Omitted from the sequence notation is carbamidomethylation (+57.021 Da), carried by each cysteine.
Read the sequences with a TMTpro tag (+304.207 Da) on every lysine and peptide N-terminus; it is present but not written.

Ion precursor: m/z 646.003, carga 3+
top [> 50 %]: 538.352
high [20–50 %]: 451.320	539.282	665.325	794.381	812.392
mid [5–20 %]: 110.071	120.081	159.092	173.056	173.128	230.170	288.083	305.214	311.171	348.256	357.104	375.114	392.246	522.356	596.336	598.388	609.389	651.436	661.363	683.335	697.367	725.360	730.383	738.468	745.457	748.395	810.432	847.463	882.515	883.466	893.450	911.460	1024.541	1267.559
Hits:
* SM(+15.99)WSVN(+0.98)GDSISK (0.90)
Modifications: oxidation on M2 and deamidation on N6; Formula: C71[13C]14H136N16[15N]4O28S; Calculated mass: 1934.9905 Da; Bond coverage: 9 of 11; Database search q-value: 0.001; Neutral mass: 1934.987 Da; Residues whose order the peaks leave open: N6-D8
Ions assigned: 159.092: immonium W; 173.056: internal-N(+0.98)G; 288.083: internal-N(+0.98)GD; 305.214: cleaved tag; 375.114: internal-N(+0.98)GDS; 392.246: b1; 451.320: y1; 538.352: y2; 539.282: b2; 651.436: y3; 661.363: b3-CH4SO; 697.367: a3; 725.360: b3; 738.468: y4; 748.395: b4-CH4SO; 794.381: b4-H2O; 812.392: b4; 847.463: b5-CH4SO; 883.466: a5; 893.450: b5-H2O; 911.460: b5; 1267.559: b9-H2O

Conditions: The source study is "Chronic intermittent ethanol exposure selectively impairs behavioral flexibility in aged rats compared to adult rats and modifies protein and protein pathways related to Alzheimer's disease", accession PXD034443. Taxon: Rattus norvegicus. Conditions of this sample: material: hippocampus; time: young adult (8 weeks old at start); tmt mix: ethanol gavage and water gavage rats; fraction: 24. Digest: trypsin. MS used: Q Exactive HF.